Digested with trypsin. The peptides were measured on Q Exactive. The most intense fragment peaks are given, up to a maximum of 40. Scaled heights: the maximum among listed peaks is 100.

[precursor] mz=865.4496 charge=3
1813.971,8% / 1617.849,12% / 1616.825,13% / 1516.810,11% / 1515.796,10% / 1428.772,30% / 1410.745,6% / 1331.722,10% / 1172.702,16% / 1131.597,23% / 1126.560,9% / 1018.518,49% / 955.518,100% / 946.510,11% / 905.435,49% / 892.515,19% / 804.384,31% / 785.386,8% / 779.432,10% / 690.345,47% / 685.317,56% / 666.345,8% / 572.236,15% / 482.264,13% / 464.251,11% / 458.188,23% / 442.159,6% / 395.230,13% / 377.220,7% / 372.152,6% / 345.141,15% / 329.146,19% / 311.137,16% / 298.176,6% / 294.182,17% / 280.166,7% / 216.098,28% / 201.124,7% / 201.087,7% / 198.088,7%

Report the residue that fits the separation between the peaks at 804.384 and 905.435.
gap=101.051; residue=threonine (T); residue mass=101.048

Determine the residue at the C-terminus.
It is arginine (R).

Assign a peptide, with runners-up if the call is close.
[Acetyl]-ASQENLPPVTSPSLILTNPTTSER
Certainty: 99%

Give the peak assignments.
  198.088 internal SQ-18
  201.087 b2
  201.124 internal VT
  216.098 internal SQ
  280.166 internal PVT-18
  294.182 internal PPV
  298.176 internal PVT
  311.137 b3-18
  329.146 b3
  345.141 internal SQE
  372.152 internal QEN
  395.230 internal PPVT
  458.188 b4
  482.264 internal PPVTS
  572.236 b5
  685.317 b6
  690.345 y6
  804.384 y7
  905.435 y8
  946.510 y18-18^2
  955.518 y18^2
  1018.518 y9
  1131.597 y10
  1331.722 y12
  1410.745 y13-18
  1428.772 y13
  1515.796 y14
  1516.810 y14 isotope

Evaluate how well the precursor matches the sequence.
The expected m/z is 865.4485, making the error +1.3 ppm.

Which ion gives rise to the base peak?
m/z 955.518 is y18^2: the last 18 residues (PPVTSPSLILTNPTTSER), charge 2+.

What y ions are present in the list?
y6, y7, y8, y9, y10, y12, y13, y14 and y18.